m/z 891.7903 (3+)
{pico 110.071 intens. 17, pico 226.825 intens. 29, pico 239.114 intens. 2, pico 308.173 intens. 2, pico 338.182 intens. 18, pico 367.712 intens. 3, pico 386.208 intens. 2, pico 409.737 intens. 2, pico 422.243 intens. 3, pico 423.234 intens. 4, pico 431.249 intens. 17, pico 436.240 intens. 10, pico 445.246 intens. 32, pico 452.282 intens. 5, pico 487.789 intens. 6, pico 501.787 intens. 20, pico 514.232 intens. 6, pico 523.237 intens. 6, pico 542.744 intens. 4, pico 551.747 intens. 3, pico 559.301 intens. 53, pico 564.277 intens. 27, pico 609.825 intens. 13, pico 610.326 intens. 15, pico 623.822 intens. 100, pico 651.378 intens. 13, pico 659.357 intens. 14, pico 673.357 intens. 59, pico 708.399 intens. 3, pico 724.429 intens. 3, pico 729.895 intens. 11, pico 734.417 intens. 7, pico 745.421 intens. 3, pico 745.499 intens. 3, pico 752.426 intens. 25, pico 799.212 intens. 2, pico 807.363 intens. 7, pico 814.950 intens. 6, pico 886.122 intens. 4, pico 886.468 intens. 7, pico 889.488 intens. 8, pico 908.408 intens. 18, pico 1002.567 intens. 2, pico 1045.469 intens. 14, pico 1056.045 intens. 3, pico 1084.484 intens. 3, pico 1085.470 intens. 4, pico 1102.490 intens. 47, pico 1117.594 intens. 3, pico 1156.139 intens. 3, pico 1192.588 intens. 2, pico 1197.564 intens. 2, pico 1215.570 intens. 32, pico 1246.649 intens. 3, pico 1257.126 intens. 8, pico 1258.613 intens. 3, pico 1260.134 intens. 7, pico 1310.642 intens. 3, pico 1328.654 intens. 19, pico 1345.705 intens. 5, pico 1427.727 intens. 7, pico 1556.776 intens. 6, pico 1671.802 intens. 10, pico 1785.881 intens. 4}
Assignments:
| m/z | ion |
|---|---|
| 110.071 | H immonium |
| 239.114 | internal TH |
| 308.173 | internal IGH |
| 338.182 | y2 |
| 436.240 | b5-H2O 2+ |
| 445.246 | b5 2+ |
| 452.282 | b1 |
| 501.787 | b6 2+ |
| 514.232 | y8-H2O 2+ |
| 523.237 | y8 2+ |
| 542.744 | y9-H2O 2+ |
| 551.747 | y9 2+ |
| 559.301 | b7 2+ |
| 564.277 | y4 |
| 623.822 | b8 2+ |
| 651.378 | b3 |
| 673.357 | b9 2+ |
| 724.429 | a4 |
| 729.895 | b10 2+ |
| 734.417 | b4-H2O |
| 752.426 | b4 |
| 807.363 | y6 |
| 814.950 | b12 2+ |
| 886.122 | parent-NH3 3+ |
| 889.488 | b5 |
| 908.408 | y7 |
| 1002.567 | b6 |
| 1045.469 | y8 |
| 1084.484 | y9-H2O |
| 1085.470 | y9-NH3 |
| 1102.490 | y9 |
| 1117.594 | b7 |
| 1197.564 | y10-H2O |
| 1215.570 | y10 |
| 1310.642 | y11-H2O |
| 1328.654 | y11 |
| 1345.705 | b9 |
| 1427.727 | y12 |
| 1556.776 | y13 |
| 1671.802 | y14 |
Best candidate: (+304.21)-FAQTHIDEVIIGHTNEPEYR [99%]
Modified residues: a TMTpro tag on the N-terminus
Elemental formula: C113[13C]7H182N30[15N]2O37
Intensity explained: 80%
Bond coverage: 15 of 19
Organism: Bdellovibrio bacteriovorus
Observed mass: 2672.349 Da

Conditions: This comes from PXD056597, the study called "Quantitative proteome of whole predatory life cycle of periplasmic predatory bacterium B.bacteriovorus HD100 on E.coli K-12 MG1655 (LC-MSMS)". Source species: Bdellovibrio bacteriovorus HD100. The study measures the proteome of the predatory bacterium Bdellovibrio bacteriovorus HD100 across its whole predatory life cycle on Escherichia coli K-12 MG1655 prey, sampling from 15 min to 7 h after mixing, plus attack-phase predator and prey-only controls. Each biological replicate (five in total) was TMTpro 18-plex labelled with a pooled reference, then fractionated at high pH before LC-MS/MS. Experimental condition: strain: HD100 and K-12 MG1655; material: cell pellet; genotype: wild type; medium: Ca/HEPES buffer. Proteolysis: trypsin. The data come from Orbitrap Fusion Lumos.